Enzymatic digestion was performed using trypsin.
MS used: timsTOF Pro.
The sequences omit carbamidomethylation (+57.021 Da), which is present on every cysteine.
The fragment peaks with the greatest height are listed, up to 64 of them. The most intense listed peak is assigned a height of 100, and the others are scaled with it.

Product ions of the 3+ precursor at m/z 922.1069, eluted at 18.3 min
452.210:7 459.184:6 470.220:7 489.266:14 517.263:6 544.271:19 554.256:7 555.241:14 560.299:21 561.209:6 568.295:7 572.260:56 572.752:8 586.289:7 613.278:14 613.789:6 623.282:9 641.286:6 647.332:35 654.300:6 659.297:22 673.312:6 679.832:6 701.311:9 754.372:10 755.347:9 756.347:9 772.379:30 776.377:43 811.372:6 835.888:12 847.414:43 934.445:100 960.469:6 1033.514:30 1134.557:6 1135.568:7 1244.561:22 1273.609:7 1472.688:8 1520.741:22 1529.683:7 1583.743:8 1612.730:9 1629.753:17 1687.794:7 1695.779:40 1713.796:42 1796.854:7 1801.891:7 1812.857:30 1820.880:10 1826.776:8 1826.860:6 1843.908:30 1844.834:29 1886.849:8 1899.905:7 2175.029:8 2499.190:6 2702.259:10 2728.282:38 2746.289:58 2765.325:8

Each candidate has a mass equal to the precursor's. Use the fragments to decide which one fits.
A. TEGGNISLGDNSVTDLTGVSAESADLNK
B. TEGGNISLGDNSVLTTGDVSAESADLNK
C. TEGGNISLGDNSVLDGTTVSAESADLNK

C fits best. Ion types: b and y; matched: 15 for A, 15 for B and 18 for C.

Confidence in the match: very strong, 99%
Assigned peaks:
489.27 y4
560.30 y5
647.33 y6
776.38 y7
847.41 y8
934.45 y9
1033.51 y10
517.26 y10++
1134.56 y11
1520.74 y15
1820.88 y18
459.18 b5
572.26 b6
659.30 b7
772.38 b8
1244.56 b13
1472.69 b15
1529.68 b16
2175.03 y22-H2O
554.26 b6-H2O
555.24 b6-NH3
641.29 b7-H2O
754.37 b8-H2O
755.35 b8-NH3
1612.73 b17-H2O
1713.80 b18-H2O
1812.86 b19-H2O
1899.91 b20-H2O
544.27 a6
1135.57 y11 M+1